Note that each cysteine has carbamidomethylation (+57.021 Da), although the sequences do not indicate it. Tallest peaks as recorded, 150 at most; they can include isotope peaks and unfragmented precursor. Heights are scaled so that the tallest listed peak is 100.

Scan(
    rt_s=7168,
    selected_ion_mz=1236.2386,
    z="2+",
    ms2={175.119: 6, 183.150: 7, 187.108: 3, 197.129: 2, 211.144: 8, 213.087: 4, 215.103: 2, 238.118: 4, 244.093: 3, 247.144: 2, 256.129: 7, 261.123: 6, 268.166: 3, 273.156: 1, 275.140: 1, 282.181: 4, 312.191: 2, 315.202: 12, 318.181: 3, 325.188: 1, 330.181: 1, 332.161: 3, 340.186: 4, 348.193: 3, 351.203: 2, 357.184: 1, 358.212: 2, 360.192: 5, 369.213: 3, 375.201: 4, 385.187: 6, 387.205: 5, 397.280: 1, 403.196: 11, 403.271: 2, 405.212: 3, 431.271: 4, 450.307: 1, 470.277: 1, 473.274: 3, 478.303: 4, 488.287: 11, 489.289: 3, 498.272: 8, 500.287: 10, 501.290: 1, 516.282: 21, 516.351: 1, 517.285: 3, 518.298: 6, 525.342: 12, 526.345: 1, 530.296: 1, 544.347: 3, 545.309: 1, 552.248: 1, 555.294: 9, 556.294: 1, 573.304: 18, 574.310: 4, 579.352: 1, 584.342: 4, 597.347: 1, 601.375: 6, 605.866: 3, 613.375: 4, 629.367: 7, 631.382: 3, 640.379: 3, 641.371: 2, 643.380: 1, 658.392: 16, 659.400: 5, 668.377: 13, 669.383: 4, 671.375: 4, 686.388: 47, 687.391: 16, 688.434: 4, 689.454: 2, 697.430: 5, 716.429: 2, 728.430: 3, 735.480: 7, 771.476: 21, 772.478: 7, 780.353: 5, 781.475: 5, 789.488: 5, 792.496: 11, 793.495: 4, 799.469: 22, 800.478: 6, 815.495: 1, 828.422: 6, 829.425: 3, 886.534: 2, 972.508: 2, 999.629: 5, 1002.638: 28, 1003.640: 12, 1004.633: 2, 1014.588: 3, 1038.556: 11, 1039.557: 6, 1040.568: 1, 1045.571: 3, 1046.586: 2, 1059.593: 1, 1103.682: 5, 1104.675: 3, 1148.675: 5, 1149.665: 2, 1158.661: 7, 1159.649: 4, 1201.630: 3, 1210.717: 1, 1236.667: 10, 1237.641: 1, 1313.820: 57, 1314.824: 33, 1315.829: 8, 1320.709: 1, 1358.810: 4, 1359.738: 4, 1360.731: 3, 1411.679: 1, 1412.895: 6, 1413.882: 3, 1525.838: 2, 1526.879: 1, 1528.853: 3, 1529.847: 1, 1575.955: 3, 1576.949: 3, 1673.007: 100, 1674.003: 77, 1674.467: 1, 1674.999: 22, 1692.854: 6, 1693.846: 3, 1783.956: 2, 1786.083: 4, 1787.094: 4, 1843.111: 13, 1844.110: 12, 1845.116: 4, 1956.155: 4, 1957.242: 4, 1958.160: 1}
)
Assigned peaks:
mz,ion
1673.01,y16
1674.00,y16 13C
1313.82,y13
686.39,b7
1314.82,y13 13C
1002.64,y10
1675.00,y16 13C2
799.47,b8
516.28,b5
771.48,a8
573.30,internal PASFLG
658.39,a7
687.39,b7 13C
668.38,b7-H2O
1843.11,y18
1003.64,y10 13C
525.34,y5
315.20,y3
1844.11,y18 13C
792.50,y8
403.20,internal PASF
488.29,a5
498.27,b5-H2O
211.14,b2
1315.83,y13 13C2
183.15,a2
772.48,a8 13C
256.13,internal PAS
735.48,y7
1158.66,b11
629.37,b6
1412.90,y14
800.48,b8 13C
601.38,a6
261.12,internal PY
360.19,internal PYV
1103.68,y11
659.40,a7 13C
238.12,internal PAS-H2O
1786.08,y17
478.30,internal PLGPL
793.50,y8 13C
1787.09,y17 13C
574.31,internal PASFLG 13C
669.38,b7-H2O 13C
282.18,b3
1845.12,y18 13C2
671.38,internal PYVPLT
268.17,internal GLP
1575.96,y15
1576.95,y15 13C
517.29,b5 13C
318.18,internal FLG
489.29,a5 13C
473.27,internal LPYV
348.19,internal SFL
369.21,b4
405.21,internal SFLG
351.20,b4-H2O
312.19,internal PLT
197.13,internal VP
526.35,y5 13C
330.18,internal SFL-H2O
1059.59,b10
579.35,internal PLTPLG
Sequence: IPASFLGLPYVPLTPLGPLPLPAK - firm
Monoisotopic mass: 2470.4603 Da
Error: +0.9 ppm
From protein: Acyltransferase (MXAN_4028, Q1D566)
Organism: Myxococcus xanthus
Order not shown by the fragments: I1-P2, P12-L13, P15-L16, P18-L19, P20-L21, P22-K24

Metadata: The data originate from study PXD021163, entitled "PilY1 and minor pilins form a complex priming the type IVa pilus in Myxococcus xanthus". Derived from Myxococcus xanthus DK 1622. Digestion enzyme: trypsin. Recorded on Q Exactive.